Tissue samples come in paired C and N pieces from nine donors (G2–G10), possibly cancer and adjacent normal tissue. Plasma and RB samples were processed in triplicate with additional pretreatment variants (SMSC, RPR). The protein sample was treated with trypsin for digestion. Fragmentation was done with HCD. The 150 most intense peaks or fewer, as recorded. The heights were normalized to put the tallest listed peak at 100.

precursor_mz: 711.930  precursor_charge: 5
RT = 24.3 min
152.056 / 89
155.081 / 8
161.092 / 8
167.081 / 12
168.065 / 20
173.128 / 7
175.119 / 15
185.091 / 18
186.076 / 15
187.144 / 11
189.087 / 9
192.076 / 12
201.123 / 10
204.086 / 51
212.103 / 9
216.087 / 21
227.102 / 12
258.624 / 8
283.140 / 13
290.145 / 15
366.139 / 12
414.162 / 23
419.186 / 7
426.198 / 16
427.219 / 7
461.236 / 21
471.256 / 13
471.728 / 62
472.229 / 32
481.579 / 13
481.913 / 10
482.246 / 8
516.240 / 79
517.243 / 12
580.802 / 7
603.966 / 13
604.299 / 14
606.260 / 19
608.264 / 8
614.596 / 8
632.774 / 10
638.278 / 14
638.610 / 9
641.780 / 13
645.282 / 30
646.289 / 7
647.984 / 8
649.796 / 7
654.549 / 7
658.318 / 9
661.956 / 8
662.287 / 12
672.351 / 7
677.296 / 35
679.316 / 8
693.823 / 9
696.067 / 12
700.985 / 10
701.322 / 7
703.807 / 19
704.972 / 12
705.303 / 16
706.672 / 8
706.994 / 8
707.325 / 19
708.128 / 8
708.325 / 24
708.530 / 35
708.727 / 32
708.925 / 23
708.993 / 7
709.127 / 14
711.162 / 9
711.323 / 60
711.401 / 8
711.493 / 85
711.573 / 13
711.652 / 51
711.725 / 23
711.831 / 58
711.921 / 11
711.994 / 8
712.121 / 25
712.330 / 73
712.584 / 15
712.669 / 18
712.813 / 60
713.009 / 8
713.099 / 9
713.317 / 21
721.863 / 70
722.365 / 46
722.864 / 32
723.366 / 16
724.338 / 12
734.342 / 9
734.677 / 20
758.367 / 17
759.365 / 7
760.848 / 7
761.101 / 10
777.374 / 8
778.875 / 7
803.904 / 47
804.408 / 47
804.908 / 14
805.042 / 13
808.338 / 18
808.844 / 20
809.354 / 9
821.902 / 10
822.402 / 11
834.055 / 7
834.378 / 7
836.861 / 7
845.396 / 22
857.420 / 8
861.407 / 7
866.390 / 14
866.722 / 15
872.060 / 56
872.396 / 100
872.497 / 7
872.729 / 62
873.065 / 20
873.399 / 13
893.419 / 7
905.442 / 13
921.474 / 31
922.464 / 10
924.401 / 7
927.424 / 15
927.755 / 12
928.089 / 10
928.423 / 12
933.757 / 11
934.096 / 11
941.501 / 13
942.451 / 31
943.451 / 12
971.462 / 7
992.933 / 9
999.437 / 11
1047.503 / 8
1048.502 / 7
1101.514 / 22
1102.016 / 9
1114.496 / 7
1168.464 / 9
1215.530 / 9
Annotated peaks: 175.119 y1 +R | 290.145 y2 +D | 419.186 y3 +E | 516.240 y4 +P | 258.624 y4++ | 645.282 y5 +E | 758.367 y6 +L | 845.396 y7 +S | 942.451 y8 +P | 471.728 y8++ | 189.087 b2 +ST | 734.342 b21+++ | 872.060 b25+++ | 161.092 a2 | 708.325 prec-H2O^5 | 708.530 prec-NH3^5 | 283.140 int. APN | 414.162 int. PNSD | 427.219 int. PSLE | 472.229 y8++ M+1 | 517.243 y4 M+1 | 646.289 y5 M+1 | 708.727 prec-NH3^5 M+1 | 708.925 prec-NH3^5 M+2 | 709.127 prec-NH3^5 M+3 | 734.677 b21+++ M+1 | 759.365 y6 M+1 | 872.396 b25+++ M+1 | 872.729 b25+++ M+2 | 873.065 b25+++ M+3 | 943.451 y8 M+1
Proposed peptide: STQAWNQHSGVVRPDGHSQGAPNSDPSLEPEDR
Chance of being right: 0.90
PTMs: none; Elemental formula: C147H223N49O55; Calculated monoisotopic mass: 3554.6159 Da; Intensity explained: 29%; Bond coverage: 10 of 32; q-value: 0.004; Order not fixed by the main ion series: S1-T2, Q3-A21, P22-D25